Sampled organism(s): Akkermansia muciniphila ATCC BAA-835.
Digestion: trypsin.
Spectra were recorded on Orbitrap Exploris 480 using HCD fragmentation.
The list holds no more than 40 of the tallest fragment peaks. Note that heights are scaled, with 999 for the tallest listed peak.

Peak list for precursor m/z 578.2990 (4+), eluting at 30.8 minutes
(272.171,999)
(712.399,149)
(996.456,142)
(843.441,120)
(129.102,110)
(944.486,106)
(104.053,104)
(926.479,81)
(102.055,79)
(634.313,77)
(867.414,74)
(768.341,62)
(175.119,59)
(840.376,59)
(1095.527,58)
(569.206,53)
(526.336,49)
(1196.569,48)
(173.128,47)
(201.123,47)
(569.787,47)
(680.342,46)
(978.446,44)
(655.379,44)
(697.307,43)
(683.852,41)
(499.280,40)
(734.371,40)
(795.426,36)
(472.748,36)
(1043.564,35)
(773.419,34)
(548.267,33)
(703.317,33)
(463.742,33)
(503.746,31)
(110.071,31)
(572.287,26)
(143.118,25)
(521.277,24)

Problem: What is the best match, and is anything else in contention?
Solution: KGINLEGMTVEVAKHMNADPR
Confidence in the match: 0.99

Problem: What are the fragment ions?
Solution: {"175.119": "y1", "272.171": "y2", "572.287": "y5", "703.317": "y6", "840.376": "y7", "569.787": "y10^2+", "634.313": "y11^2+", "683.852": "y12^2+", "734.371": "y13^2+", "503.746": "y18^4+", "526.336": "b5", "655.379": "b6", "712.399": "b7", "843.441": "b8", "944.486": "b9", "472.748": "b9^2+", "1043.564": "b10", "680.342": "b19^3+", "926.479": "b9-H2O", "463.742": "b9-H2O^2+", "795.426": "b15-H2O^2+", "173.128": "int. TV-CO", "201.123": "int. TV", "102.055": "Imm-E", "104.053": "Imm-M", "110.071": "Imm-H"}